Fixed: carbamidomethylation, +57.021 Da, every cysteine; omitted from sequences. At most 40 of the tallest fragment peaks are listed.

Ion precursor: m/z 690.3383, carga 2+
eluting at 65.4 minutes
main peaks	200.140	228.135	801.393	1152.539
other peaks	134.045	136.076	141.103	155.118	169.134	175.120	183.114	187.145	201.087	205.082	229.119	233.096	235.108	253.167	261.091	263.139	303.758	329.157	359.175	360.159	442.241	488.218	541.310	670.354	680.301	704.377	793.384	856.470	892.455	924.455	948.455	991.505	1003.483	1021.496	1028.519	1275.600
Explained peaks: 134.045 (y1); 205.082 (y2); 680.301 (y6); 793.384 (y7); 892.455 (y8); 1021.496 (y9); 1152.539 (y10); 228.135 (b2); 359.175 (b3); 488.218 (b4); 856.470 (b7); 1028.519 (b9); 1003.483 (y9-H2O); 200.140 (a2); 229.119 (int. EV); 233.096 (int. ME-CO); 261.091 (int. ME); 329.157 (int. RGD); 360.159 (int. MEV); 442.241 (int. LRGD)
Peptide: NIMEVLRGDFAD
Estimated confidence: 0.99
Not ruled out: none
Modifications: none; Precursor error: +5.0 ppm; Explained intensity: 67%; Cleavages seen: 9 of 11; From protein: Fibrinogen alpha chain (FGA, A0A3Q2HTG2); Residues: 105-116; Species: Equus caballus; Precursor neutral mass: 1378.662 Da; Peptide ends: one end was not made by the enzyme

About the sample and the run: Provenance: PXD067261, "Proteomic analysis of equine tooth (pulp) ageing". This one is from Equus caballus. Experimental condition: material: dental pulp of cheek tooth; extract: guanidine hydrochloride extract. Digest: trypsin. Instrument used: Q Exactive HF.